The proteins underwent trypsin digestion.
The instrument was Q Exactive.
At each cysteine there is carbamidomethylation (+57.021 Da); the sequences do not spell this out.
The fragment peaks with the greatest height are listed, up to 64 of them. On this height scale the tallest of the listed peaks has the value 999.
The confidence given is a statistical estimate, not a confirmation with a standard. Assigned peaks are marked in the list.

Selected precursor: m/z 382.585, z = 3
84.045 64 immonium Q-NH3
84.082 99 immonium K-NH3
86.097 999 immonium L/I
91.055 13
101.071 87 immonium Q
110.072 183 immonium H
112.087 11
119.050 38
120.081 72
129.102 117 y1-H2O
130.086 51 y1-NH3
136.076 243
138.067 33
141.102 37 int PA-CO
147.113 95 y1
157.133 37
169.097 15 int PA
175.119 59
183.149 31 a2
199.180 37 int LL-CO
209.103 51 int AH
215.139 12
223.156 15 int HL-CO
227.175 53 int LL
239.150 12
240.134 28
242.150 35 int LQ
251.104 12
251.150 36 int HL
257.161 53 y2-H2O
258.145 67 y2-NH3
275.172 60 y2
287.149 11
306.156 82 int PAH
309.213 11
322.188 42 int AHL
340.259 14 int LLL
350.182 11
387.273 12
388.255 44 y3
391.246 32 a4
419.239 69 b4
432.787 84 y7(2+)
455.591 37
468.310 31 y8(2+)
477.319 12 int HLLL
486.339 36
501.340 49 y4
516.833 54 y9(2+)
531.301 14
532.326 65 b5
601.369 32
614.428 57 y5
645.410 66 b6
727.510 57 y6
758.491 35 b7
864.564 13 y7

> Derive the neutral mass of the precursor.
Multiplying (m/z − 1.00728) by 3 gives a neutral mass of 1144.733 Da.

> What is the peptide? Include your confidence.
LPAHLLLLQK
Confidence in the match: confident

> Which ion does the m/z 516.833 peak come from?
m/z 516.833 is identified as y9(2+), representing the last 9 residues (PAHLLLLQK), charge 2+.

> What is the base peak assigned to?
At m/z 86.097: immonium L/I, corresponding to the immonium ion of leucine or isoleucine.